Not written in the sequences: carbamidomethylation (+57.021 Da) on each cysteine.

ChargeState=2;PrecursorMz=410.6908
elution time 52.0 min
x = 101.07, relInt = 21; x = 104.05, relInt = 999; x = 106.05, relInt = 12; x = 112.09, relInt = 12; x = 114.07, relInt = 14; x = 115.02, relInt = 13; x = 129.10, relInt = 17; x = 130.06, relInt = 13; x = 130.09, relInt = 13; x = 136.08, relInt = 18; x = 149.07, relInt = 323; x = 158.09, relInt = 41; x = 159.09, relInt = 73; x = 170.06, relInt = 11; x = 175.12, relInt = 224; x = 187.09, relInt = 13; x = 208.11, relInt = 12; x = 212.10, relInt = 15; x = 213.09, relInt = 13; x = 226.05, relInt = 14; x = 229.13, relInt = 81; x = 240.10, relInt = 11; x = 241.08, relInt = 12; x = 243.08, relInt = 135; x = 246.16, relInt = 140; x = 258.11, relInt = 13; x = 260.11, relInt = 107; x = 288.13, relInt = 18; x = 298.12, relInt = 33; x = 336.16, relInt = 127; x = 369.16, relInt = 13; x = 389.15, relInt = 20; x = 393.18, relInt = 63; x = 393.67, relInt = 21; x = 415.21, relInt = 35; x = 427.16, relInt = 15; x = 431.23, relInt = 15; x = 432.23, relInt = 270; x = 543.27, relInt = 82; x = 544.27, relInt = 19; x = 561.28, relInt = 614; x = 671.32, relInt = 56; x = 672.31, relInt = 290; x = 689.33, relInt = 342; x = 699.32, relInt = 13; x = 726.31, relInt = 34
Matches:
- MAGAM[+15.9949]PAR (confidence 0.80)
Observed mass: 819.367 Da
Ions assigned:
mz,ion
175.12,y1
246.16,y2
561.28,y5
689.33,y7
260.11,b3
158.09,y1-NH3
229.13,y2-NH3
672.31,y7-NH3
104.05,M immonium
112.09,R-NH3 immonium

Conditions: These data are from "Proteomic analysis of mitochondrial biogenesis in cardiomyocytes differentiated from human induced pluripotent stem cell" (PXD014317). Species listed for the study: Homo sapiens and Mus musculus. enzyme=trypsin. The instrument was Q Exactive.